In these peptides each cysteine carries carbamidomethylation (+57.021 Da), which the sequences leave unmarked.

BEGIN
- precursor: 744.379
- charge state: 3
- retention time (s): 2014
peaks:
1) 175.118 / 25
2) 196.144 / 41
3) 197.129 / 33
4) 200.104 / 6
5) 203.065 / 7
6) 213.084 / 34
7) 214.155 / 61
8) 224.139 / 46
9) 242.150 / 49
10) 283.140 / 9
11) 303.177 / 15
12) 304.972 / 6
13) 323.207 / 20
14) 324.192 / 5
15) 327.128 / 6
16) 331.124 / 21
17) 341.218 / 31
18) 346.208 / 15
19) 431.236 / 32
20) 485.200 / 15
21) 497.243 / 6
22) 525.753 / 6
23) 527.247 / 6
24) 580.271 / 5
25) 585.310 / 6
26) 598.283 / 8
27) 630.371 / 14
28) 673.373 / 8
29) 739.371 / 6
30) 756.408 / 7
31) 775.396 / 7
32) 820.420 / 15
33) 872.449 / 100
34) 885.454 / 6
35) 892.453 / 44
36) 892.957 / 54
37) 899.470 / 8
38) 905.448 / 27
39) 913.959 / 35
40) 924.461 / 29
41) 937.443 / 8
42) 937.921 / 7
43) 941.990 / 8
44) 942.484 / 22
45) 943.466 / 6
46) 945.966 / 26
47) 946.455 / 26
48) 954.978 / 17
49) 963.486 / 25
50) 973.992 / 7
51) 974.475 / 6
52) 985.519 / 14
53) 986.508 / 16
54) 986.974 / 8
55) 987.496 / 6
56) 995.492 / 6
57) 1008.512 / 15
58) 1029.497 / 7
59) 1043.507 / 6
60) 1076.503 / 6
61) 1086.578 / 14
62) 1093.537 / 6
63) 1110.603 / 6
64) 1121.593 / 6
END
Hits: no reliable match
Precursor neutral mass: 2230.115 Da

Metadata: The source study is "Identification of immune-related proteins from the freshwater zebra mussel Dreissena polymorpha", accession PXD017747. The sample is from Dreissena polymorpha. Digestion: trypsin. Measured on Q Exactive HF.